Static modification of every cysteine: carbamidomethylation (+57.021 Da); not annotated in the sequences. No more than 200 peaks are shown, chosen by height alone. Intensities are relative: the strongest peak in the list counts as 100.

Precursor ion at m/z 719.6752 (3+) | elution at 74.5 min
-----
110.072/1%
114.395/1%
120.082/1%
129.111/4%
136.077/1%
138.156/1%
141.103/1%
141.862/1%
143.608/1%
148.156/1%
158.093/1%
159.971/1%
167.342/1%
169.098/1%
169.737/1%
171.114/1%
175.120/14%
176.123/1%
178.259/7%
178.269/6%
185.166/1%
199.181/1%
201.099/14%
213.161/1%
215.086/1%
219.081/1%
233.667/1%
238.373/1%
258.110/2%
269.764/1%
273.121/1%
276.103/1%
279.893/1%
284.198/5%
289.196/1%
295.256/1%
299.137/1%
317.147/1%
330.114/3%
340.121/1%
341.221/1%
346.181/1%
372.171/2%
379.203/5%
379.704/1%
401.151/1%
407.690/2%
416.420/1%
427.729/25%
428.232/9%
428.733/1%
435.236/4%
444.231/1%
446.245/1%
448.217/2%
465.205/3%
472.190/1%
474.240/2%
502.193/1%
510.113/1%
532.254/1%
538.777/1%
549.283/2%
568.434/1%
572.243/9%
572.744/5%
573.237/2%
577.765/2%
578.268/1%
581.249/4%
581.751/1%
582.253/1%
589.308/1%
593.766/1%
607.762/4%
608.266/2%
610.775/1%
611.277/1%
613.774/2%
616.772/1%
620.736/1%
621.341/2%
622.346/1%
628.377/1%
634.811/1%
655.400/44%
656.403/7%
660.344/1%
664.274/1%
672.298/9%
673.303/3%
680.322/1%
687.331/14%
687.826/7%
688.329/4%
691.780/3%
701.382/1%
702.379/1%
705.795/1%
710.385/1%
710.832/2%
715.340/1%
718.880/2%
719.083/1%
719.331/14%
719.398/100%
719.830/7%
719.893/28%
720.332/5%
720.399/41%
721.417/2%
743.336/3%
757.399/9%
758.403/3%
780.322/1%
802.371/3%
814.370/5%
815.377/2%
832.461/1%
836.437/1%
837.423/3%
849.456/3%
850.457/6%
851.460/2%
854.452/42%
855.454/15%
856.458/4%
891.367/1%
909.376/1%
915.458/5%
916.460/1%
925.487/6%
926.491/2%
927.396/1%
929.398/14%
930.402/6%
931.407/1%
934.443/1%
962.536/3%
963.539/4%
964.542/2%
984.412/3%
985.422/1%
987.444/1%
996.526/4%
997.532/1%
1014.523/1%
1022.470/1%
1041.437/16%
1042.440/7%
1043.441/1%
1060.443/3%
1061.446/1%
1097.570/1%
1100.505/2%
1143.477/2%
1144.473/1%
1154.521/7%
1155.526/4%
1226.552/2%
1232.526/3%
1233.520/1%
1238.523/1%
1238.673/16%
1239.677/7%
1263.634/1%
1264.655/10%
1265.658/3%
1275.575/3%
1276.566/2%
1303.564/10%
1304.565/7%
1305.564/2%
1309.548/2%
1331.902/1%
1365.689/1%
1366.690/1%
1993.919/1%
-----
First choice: RDDDAVAADMTAAPPAASQQR, 99%
Elemental formula: C86H141N29O34S
Precursor error: +5.6 ppm
Explained intensity: 34%
Bonds covered: 13 of 20
Protein match: Cell division protein FtsZ (ftsZ, Q2K6C8)
Taxon: Rhizobium etli
Observed mass: 2156.004 Da
Residues whose order the peaks leave open: R1-D4, A5-V6, A17-Q20
Ion assignments: 141.103 = AP-CO internal, 158.093 = y1-NH3, 169.098 = AP internal, 171.114 = AV internal, 175.120 = y1, 176.123 = y1 M+1, 258.110 = AAD internal, 372.171 = b7 2+, 379.203 = y7 2+, 379.704 = y7 2+ M+1, 407.690 = b8 2+, 427.729 = y8 2+, 428.232 = y8 2+ M+1, 428.733 = y8 2+ M+2, 465.205 = b9 2+, 502.193 = b4, 572.243 = b11-H2O 2+, 572.744 = b11-H2O 2+ M+1, 581.249 = b11 2+, 581.751 = b11 2+ M+1, 582.253 = b11 2+ M+2, 589.308 = y5, 607.762 = b12-H2O 2+, 608.266 = b12-H2O 2+ M+1, 616.772 = b12 2+, 660.344 = y6, 672.298 = b6, 673.303 = b6 M+1, 715.340 = a7, 743.336 = b7, 757.399 = y7, 758.403 = y7 M+1, 814.370 = b8, 815.377 = b8 M+1, 836.437 = y8-H2O, 837.423 = y8-NH3, 854.452 = y8, 855.454 = y8 M+1, 856.458 = y8 M+2, 925.487 = y9, 926.491 = y9 M+1, 929.398 = b9, 930.402 = b9 M+1, 931.407 = b9 M+2, 934.443 = y19-H2O 2+, 996.526 = y10, 997.532 = y10 M+1, 1060.443 = b10, 1061.446 = b10 M+1, 1097.570 = y11, 1143.477 = b11-H2O, 1144.473 = b11-H2O M+1, 1232.526 = b12, 1233.520 = b12 M+1, 1275.575 = a13, 1303.564 = b13, 1304.565 = b13 M+1, 1305.564 = b13 M+2

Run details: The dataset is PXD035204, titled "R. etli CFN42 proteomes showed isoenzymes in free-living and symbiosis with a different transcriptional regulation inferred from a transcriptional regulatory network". The material is from Rhizobium etli CFN 42. Cells lysed in urea/CHAPS, reduced, alkylated with IAA, ethanol-precipitated, lysines chemically acetylated, trypsin-digested, SDC removed; nano-LC-MS/MS on Orbitrap, MaxQuant label-free identification. The digest was prepared with trypsin. Mass spectrometer LTQ, fragmentation HCD.